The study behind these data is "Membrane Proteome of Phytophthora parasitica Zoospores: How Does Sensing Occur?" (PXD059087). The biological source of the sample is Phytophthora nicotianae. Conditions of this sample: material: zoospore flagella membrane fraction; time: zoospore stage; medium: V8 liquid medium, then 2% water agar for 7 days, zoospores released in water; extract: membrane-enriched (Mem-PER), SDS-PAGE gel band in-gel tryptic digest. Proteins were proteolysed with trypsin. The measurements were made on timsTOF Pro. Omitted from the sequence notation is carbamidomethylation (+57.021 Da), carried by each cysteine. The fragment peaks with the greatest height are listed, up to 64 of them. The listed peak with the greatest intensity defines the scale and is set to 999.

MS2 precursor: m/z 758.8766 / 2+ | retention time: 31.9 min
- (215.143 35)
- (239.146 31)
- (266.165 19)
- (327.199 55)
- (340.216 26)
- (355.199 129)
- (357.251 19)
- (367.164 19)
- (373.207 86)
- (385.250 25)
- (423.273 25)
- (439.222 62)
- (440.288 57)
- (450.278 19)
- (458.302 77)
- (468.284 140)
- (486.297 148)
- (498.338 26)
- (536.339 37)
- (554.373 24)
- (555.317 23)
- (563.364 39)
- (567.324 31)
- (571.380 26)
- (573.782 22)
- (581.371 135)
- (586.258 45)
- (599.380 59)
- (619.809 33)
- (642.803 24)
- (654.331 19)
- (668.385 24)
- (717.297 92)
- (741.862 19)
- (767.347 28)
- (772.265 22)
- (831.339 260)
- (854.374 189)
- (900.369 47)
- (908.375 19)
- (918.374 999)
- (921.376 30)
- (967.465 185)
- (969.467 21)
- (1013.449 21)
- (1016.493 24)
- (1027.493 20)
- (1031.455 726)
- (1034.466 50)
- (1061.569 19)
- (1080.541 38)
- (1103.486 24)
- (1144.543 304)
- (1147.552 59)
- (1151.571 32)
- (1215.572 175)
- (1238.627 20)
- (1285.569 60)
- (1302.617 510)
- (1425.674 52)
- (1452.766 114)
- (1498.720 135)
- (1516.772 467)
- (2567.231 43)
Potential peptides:
  TLSALLSNMM(ox)YEK	confident
Formula: C65H109N15O22S2
Matched intensity: 73%
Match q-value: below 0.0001
Order taken from the database: T1-L2, Y11-K13
Fragment assignments:
y7 918.374
y8 1031.455
y11 1302.617
y9 1144.543
y6 831.339
y7-CH4SO 854.374
y8-CH4SO 967.465
y10 1215.572
b5 486.297
b5-H2O 468.284
b6-H2O 581.371
b4-H2O 355.199
y5 717.297
b4 373.207
a5 458.302
y3 439.222
y11-NH3 1285.569
b6 599.380
y7-H2O 900.369
y4 586.258
y9-CH4SO 1080.541
b2 215.143
y6-CH4SO 767.347
a6 571.380
y11-H2O 2+ 642.803
y8-H2O 1013.449